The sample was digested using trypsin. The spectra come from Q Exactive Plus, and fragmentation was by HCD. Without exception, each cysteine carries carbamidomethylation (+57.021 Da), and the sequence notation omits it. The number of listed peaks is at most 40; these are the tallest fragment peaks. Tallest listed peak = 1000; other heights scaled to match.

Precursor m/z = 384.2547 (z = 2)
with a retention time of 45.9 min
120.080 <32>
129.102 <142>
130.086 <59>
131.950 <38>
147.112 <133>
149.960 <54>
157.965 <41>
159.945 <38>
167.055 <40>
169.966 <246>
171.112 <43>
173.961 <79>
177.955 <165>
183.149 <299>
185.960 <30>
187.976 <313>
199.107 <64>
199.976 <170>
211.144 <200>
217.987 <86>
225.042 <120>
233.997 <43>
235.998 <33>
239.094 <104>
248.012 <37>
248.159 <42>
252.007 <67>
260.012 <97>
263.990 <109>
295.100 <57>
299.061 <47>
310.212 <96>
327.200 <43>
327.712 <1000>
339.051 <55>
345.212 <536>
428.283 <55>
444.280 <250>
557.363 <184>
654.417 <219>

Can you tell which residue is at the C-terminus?
That is lysine (K).

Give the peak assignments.
147.112 (y(1)); 248.159 (y(2)); 345.212 (y(3)); 444.280 (y(4)); 557.363 (y(5)); 654.417 (y(6)); 327.712 (y(6)++); 211.144 (b(2)); 129.102 (y(1)-H2O); 130.086 (y(1)-NH3); 327.200 (y(3)-H2O); 183.149 (a(2)); 171.112 (int. PT-CO); 199.107 (int. PT); 310.212 (int. PIV)

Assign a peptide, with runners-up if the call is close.
LPIVPTK
P(correct): 0.99

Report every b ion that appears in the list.
b2.

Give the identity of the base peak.
The peak at m/z 327.712 is the ion y(6)++, which here means the last 6 residues (PIVPTK), charge 2+.

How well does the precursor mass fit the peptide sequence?
The m/z should be 384.2549 in theory, so the error is -0.6 ppm.